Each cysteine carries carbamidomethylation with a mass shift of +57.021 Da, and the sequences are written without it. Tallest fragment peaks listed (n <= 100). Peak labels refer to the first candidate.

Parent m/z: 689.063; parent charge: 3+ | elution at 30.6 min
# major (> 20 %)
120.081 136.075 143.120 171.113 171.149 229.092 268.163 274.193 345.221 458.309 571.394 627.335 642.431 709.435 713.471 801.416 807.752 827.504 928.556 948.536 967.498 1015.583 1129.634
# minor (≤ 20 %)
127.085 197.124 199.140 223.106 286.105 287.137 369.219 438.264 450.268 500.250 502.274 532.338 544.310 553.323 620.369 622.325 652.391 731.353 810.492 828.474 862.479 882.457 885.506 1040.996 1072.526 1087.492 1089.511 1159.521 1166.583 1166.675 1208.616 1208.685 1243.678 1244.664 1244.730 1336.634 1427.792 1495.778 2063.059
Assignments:
274.193	y(2)
345.221	y(3)
458.309	y(4)
571.394	y(5)
642.431	y(6)
713.471	y(7)
827.504	y(8)
928.556	y(9)
1015.583	y(10)
1129.634	y(11)
1243.678	y(12)
1427.792	y(14)
171.113	b(2)
268.163	b(3)
438.264	b(5)
709.435	b(8)
810.492	y(8)-NH3
620.369	b(7)-H2O
143.120	a(2)
229.092	internal NN
287.137	internal TNA
Assignment: GIPVATVAINNSTNAALLAVR
Match probability: 99%
Monoisotopic mass: 2064.1691 Da
Explained intensity: 48%
Cleavages seen: 16 of 20
Precursor neutral mass: 2064.167 Da
Residues whose order the peaks leave open: G1-I2, V4-A5, T6-V7, V20-R21

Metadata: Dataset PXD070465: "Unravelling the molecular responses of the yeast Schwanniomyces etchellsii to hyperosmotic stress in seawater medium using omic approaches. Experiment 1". Experimental condition: organism: Schwanniomyces etchellsii; strain: CECT 11406; material: yeast cells. Proteolytic enzyme: trypsin. The spectra were recorded on TripleTOF 6600+.